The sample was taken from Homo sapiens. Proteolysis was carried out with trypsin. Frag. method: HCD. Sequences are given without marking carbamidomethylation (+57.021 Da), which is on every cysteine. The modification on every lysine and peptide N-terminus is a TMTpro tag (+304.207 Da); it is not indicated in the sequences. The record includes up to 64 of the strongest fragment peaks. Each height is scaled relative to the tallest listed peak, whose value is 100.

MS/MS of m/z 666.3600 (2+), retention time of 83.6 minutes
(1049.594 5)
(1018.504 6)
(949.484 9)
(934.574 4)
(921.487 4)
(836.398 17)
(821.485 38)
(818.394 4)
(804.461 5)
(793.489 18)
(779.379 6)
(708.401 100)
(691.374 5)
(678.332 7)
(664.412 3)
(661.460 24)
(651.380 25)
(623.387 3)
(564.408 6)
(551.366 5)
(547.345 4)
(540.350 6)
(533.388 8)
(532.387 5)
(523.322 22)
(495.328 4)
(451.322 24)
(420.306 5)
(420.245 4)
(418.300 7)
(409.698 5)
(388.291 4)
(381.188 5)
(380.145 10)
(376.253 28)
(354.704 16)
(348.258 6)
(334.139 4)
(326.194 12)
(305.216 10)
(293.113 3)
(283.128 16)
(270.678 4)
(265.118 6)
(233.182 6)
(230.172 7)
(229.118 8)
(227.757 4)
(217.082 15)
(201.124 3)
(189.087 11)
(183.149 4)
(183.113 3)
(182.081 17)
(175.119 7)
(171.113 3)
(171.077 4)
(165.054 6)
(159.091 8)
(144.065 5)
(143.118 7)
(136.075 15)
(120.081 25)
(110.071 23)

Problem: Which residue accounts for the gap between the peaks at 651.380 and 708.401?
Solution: The observed gap, 57.021, agrees with the residue mass of glycine (G), 57.021.

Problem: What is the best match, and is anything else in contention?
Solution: AFQGLLDTY - 0.99

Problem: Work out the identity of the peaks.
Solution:
182.081  y1
283.128  y2
376.253  b1
523.322  b2
651.380  b3
708.401  b4
821.485  b5
934.574  b6
1049.594  b7
265.118  y2-H2O
380.145  y3-H2O
691.374  b4-NH3
804.461  b5-NH3
348.258  a1
495.328  a2
623.387  a3
793.489  a5
143.118  int(GL-CO)
171.113  int(GL)
189.087  int(DT-CO)
201.124  int(LD-CO)
217.082  int(DT)
229.118  int(LD)
120.081  imm F
136.075  imm Y
305.216  cleaved tag

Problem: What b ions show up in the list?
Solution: b1, b2, b3, b4, b5, b6 and b7.

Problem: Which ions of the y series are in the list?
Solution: y1 and y2.